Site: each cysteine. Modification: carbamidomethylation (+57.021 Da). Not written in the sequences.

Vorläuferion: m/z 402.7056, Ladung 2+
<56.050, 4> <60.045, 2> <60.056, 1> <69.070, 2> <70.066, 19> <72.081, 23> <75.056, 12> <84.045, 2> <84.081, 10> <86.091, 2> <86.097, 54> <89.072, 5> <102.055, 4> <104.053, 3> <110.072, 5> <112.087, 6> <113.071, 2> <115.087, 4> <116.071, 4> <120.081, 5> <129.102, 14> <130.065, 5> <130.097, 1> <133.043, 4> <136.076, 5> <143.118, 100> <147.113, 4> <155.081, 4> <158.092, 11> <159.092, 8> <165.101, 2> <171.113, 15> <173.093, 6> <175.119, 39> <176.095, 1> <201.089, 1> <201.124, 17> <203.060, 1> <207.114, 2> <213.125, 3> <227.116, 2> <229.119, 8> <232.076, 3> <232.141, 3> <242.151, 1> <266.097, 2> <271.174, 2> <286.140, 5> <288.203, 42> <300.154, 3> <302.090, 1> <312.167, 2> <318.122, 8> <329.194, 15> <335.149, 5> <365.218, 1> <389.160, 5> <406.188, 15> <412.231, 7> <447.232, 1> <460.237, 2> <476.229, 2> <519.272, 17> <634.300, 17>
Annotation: [(175.119, "y1 +R"), (335.149, "y2 +C"), (406.188, "y3 +A"), (519.272, "y4 +L"), (634.300, "y5 +D"), (171.113, "b2 +GI"), (286.140, "b3 +D"), (158.092, "y1-NH3"), (318.122, "y2-NH3"), (389.160, "y3-NH3"), (143.118, "a2"), (201.124, "int. ID-CO"), (229.119, "int. ID"), (232.076, "int. AC"), (300.154, "int. DLA"), (86.097, "imm L/I"), (112.087, "imm R-NH3"), (133.043, "imm C(cam)")]
Sequence: GIDLACR [very likely, 95%]
Modifications: only the fixed ones
Theoretical neutral mass: 803.3960 Da
Bonds covered: 5 of 6
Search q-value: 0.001
From protein: diguanylate cyclase (SAMN04488557_0969, A0A1I7N133)
Protein positions: 363-369
Residues whose order the peaks leave open: G1-I2

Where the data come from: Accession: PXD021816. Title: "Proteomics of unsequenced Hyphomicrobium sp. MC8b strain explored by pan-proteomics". Species sampled: Hyphomicrobium sp. MC8b. Sample conditions: strain: MC8b; material: cells; medium: mineral minimal medium; time: exponential phase; genome: PRJEB40967. Digestion protease: trypsin. Instrument: Q Exactive HF.